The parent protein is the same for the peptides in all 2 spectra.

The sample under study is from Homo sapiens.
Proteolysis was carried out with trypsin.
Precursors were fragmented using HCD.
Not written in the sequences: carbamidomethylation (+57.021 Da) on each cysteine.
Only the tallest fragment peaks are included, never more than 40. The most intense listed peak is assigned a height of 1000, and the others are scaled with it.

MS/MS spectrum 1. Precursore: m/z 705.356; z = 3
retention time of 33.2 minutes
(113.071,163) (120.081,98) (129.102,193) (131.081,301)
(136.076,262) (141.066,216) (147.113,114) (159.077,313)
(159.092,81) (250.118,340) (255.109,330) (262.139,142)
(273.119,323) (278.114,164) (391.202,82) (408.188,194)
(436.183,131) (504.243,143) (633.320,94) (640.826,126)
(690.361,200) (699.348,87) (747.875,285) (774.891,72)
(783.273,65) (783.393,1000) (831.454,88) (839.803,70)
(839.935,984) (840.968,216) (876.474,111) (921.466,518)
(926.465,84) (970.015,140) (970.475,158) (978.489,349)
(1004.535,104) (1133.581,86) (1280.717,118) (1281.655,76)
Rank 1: GTNYLADVFEKKDKNEDK (99%)
Assigned peaks:
imm F	120.081
y1-H2O	129.102
a2	131.081
imm Y	136.076
b2-H2O	141.066
y1	147.113
b2	159.077
internal NY-CO	250.118
b3-H2O	255.109
y2	262.139
b3	273.119
internal NY	278.114
a4	408.188
b4	436.183
y5	633.320
y10(2+)	640.826
y11(2+)	690.361
precursor-H2O(3+)	699.348
y12(2+)	747.875
y13(2+)	783.393
y14(2+)	839.935
y15(2+)	921.466
y16(2+)	978.489
y8	1004.535
y9	1133.581

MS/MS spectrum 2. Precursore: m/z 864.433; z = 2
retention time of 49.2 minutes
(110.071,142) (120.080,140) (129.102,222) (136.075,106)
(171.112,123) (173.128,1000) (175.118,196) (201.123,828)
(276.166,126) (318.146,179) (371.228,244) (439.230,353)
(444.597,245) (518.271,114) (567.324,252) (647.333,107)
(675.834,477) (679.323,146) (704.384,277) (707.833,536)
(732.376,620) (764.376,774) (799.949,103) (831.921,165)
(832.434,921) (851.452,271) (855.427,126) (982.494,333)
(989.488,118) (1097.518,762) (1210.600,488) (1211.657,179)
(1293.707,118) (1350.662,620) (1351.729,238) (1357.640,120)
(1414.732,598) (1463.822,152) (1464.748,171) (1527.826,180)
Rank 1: SIIGM(+15.99)IDMFHKYTR (99%)
Assigned peaks:
imm H	110.071
imm F	120.080
imm Y	136.075
internal IG	171.112
a2	173.128
y1	175.118
b2	201.123
y2	276.166
internal IGM(+15.99)	318.146
b4	371.228
y3	439.230
y4	567.324
y11-CH4SO(2+)	675.834
y10(2+)	679.323
y5	704.384
y11(2+)	707.833
y12-CH4SO(2+)	732.376
y12(2+)	764.376
precursor-CH4SO(2+)	832.434
y6	851.452
precursor-H2O(2+)	855.427
y7	982.494
y8	1097.518
y9	1210.600
y11-CH4SO	1350.662
y10	1357.640

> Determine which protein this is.
Protein S100-A7 (S100A7, P31151).

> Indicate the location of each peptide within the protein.
SIIGMIDMFHKYTR (9-22), GTNYLADVFEKKDKNEDK (51-68).

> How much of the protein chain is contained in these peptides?
32/101 residues (32%).